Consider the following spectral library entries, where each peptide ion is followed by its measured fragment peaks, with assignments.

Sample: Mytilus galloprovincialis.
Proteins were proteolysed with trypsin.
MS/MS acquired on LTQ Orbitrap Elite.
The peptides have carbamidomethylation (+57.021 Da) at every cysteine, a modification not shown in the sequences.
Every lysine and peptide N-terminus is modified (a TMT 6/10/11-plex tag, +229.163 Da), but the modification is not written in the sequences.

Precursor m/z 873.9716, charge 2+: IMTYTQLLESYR
pk 230.17 1000 = tag ion
pk 253.25 740
pk 261.27 436
pk 259.26 363
pk 251.25 343
pk 257.25 315
pk 253.24 307
pk 255.26 296
pk 255.25 283
pk 343.25 271 = b1
pk 315.26 264 = a1
pk 175.12 263 = y1
pk 1588.80 228
pk 575.34 215 = b3
pk 474.29 198 = b2
pk 738.41 194 = b4
pk 967.51 180 = b6
pk 136.08 177 = imm. Y
pk 1591.80 167
pk 1404.68 164 = y11
pk 259.27 159
pk 425.21 152 = y3
pk 839.45 131 = b5
pk 1273.64 126 = y10
pk 223.11 117
pk 908.49 93 = y7
pk 186.15 92
pk 1517.74 81
pk 321.16 81 = y2-17
pk 1405.66 77
pk 1590.78 72
pk 230.11 70
pk 158.09 70 = y1-17
pk 343.20 62 = int. TQL
pk 1009.53 59 = y8
pk 547.35 58 = a3
pk 188.16 55
pk 338.18 55 = y2
pk 237.12 54
pk 265.12 52
pk 821.44 51 = b5-18
pk 251.10 50
pk 176.16 49
pk 1080.59 45 = b7
pk 393.18 44 = int. YTQ
pk 939.51 43 = a6
pk 199.18 41
pk 607.31 40
pk 233.10 40
pk 173.15 39
pk 101.07 39 = imm. Q
pk 667.34 39 = y5
pk 446.30 38 = a2
pk 1398.17 38
pk 120.08 37
pk 1642.12 36
pk 1598.52 36
pk 116.07 35
pk 408.19 35 = y3-17
pk 780.42 33 = y6
pk 161.14 33
pk 531.32 33
pk 378.15 32
pk 1101.52 32
Posterior probability: 99%

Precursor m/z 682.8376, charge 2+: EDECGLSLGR
pk 1207.54 1000
pk 261.27 903
pk 259.27 808
pk 259.26 783
pk 820.33 729 = b5
pk 257.27 643
pk 253.24 610
pk 255.25 601
pk 230.17 536 = tag ion
pk 255.26 518
pk 1364.67 505 = parent
pk 175.12 439 = y1
pk 891.43 436 = y8
pk 474.24 329 = b2
pk 1206.54 318
pk 1209.54 276
pk 905.42 260 = a6
pk 1189.52 253
pk 762.39 249 = y7
pk 1006.46 230 = y9
pk 1020.45 227 = b7
pk 603.28 211 = b3
pk 215.11 204 = y2-17
pk 933.42 196 = b6
pk 158.09 192 = y1-17
pk 1002.44 175 = b7-18
pk 763.31 170 = b4
pk 331.22 165 = a1
pk 735.32 163 = a4
pk 359.21 130 = b1
pk 432.26 126 = y4
pk 602.36 123 = y6
pk 575.29 119 = a3
pk 173.13 114
pk 232.14 97 = y2
pk 188.16 97
pk 328.20 89 = y3-17
pk 1135.51 86
pk 992.45 85
pk 201.12 79
pk 133.04 76 = imm. C(cam)
pk 245.08 76
pk 112.09 75 = imm. R-17
pk 218.06 72
pk 1192.52 67
pk 116.07 66
pk 400.16 65
pk 336.65 64
pk 343.21 61
pk 331.14 61 = int. CGL
pk 792.33 59 = a5
pk 345.22 55 = y3
pk 873.42 54 = y8-18
pk 462.13 52 = int. DECG
pk 1136.49 49
pk 402.25 49
pk 672.30 48
pk 545.34 47 = y5
pk 176.16 47
pk 258.14 46 = int. GLS
pk 365.17 43
pk 376.27 41
pk 371.12 41
pk 186.15 40
Posterior probability: 99%